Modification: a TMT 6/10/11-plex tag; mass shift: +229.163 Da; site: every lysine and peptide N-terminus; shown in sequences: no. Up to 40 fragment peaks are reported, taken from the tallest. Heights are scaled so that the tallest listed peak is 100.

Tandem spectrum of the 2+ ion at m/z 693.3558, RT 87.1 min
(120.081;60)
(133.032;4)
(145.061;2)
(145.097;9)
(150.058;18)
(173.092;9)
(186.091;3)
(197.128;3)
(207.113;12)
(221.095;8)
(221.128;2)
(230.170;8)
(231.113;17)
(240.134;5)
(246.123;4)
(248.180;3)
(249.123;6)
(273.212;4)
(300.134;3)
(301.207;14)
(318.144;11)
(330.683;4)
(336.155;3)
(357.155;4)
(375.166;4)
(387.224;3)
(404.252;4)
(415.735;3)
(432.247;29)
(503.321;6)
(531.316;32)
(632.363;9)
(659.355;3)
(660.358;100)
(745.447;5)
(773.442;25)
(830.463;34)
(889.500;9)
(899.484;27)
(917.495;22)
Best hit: AMVELGSFTAM
Match probability: 99%
Could also be: nothing close
Mods: only the fixed ones | Molecular formula: C58[13C]4H101N12[15N]O18S2 | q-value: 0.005 | Protein: Hemocyanin type 1 (A0A7R6RYX0) | Residues: 3361-3371 | Precursor neutral mass: 1384.697 Da | Termini: one end was not made by the enzyme | Order not fixed by the main ion series: F8-T9
Interpreted peaks:
b4	660.358
Imm-F	120.081
b6	830.463
b3	531.316
b2	432.247
b7-H2O	899.484
b5	773.442
b7	917.495
y1	150.058
internal FT-H2O	231.113
b1	301.207
internal SFT-H2O	318.144
a7	889.500
internal TA-CO	145.097
a4	632.363
internal TA	173.092
tag ion	230.170
y2	221.095
a3	503.321
internal FT	249.123
a5	745.447
a2	404.252
a1	273.212
internal SFT	336.155
internal GS	145.061
internal FT-CO	221.128

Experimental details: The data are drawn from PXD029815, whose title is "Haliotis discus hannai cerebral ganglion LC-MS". Species sampled: Haliotis discus hannai. The sample: run type: fraction series; material: cerebral ganglion; time of day: 00:00 (group D) and 12:00 (group L) mixed in TMT set. Enzyme: trypsin. Spectra were recorded on LTQ FT using HCD fragmentation.